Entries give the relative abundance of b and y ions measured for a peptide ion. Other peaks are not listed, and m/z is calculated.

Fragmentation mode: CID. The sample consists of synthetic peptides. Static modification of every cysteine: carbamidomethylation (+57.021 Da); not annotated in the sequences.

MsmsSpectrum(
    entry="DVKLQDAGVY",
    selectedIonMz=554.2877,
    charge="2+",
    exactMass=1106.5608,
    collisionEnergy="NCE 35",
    Mz=np.array([926.494,463.751,182.081,584.340,827.426,524.235,893.473,343.198,765.378,770.404,699.367,409.208,456.282,652.294,215.103,338.171,496.774,281.150,414.217,385.706,447.240]),
    RelativeIntensity=np.array([10000,7598,3301,3201,2900,2400,2100,1899,1700,1500,1000,700,700,700,600,600,600,500,500,200,200]),
    ion=["b9","b9^2","y1","b5","b8","y5","y8","b3","y7","b7","b6","y4","b4","y6","b2","y3","y9^2","y2","b8^2","b7^2","y8^2"]
)

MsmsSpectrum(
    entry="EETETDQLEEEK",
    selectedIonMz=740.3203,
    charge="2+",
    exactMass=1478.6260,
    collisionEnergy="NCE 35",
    Mz=np.array([991.458,890.410,534.241,647.325,405.198,611.278,1221.548,775.383,1120.500,276.155,946.400,1075.443,1333.528,705.257,833.316,259.092,675.799,489.183,560.754,1204.485,360.140,388.195,590.230,496.233,445.709]),
    RelativeIntensity=np.array([10000,8398,6899,5200,3799,3701,3601,3401,2300,1500,1400,1400,1000,900,800,700,700,600,600,600,500,400,400,200,100]),
    ion=["y8","y7","y4","y5","y3","y10^2","y10","y6","y9","y2","b8","b9","b11","b6","b7","b2","y11^2","b4","y9^2","b10","b3","y6^2","b5","y8^2","y7^2"]
)

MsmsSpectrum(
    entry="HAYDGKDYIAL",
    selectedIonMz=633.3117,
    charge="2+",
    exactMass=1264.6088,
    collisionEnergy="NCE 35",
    Mz=np.array([567.764,532.246,1057.520,390.219,487.194,372.167,475.704,544.215,209.103,447.732,594.313,672.310,779.430,787.337,894.457,1063.484,1128.557,950.400,479.286,529.264,564.782,203.139,272.611,316.223,394.172,1134.521]),
    RelativeIntensity=np.array([10000,2639,2361,1528,1389,1250,1250,1250,972,833,833,833,833,833,833,833,833,695,417,417,417,278,278,278,278,278]),
    ion=["b10^2","b9^2","y9","y7^2","b4","b3","b8^2","b5","b2","y8^2","y5","b6","y7","b7","y8","b9","y10","b8","y4","y9^2","y10^2","y2","b5^2","y3","b7^2","b10"]
)

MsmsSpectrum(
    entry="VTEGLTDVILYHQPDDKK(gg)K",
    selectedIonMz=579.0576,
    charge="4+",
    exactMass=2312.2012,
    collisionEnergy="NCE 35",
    Mz=np.array([705.036,662.021,738.718,636.820,693.362,605.320,533.295,907.476,749.904,201.123,992.529,316.690,500.271,555.289,643.014,856.952,173.120,462.577,486.759,716.346,799.438,422.730,571.637,815.415,841.425]),
    RelativeIntensity=np.array([10000,1700,1400,1200,1200,1000,700,700,600,500,500,400,400,400,400,300,200,200,200,200,200,100,100,100,100]),
    ion=["y17^3","y16^3","y18^3","y9^2","y10^2","y14^3","y12^3","y14^2","y11^2","b2","y16^2","y4^2","b5","y8^2","y15^3","y13^2","y3^3","y10^3","y7^2","b7","y12^2","y6^2","y13^3","b8","b15^2"]
)

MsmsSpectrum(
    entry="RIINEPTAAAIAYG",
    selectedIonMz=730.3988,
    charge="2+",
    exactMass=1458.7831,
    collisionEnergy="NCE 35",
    Mz=np.array([611.351,692.883,575.833,519.291,1150.658,1037.574,636.335,1221.695,966.537,239.103,310.140,626.362,895.500,834.436,423.224,483.772,494.261,497.319,565.298]),
    RelativeIntensity=np.array([10000,8901,3899,1899,1600,1500,1300,1300,600,400,400,400,400,300,200,200,200,200,200]),
    ion=["b12^2","b13^2","b11^2","b10^2","b11","b10","y7","b12","b9","y2","y3","b5","b8","y9","y4","b9^2","y5","b4","y6"]
)